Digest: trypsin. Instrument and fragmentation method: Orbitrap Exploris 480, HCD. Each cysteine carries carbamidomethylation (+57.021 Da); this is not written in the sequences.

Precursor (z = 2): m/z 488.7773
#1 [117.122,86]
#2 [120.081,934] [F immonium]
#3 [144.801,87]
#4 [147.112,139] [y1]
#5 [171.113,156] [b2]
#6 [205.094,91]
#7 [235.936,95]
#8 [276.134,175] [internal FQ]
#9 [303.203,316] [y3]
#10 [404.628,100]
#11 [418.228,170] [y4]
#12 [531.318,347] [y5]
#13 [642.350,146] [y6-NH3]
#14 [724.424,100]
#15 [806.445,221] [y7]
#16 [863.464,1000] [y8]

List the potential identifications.
LGFQLDGVK (confident, 99%)

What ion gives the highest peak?
The identity of the m/z 863.464 peak is y8: the last 8 residues (GFQLDGVK), charge 1+.

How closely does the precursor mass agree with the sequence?
The error is +1.1 ppm relative to the theoretical m/z of 488.7767.

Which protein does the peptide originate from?
DUF4419 domain-containing protein (BV898_06508, A0A1W0WWF7, Hypsibius exemplaris), residues 315 to 323; number of other genes with the same peptide: 1.

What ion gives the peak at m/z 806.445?
The peak at m/z 806.445 comes from y7, that is, the last 7 residues (FQLDGVK), charge 1+.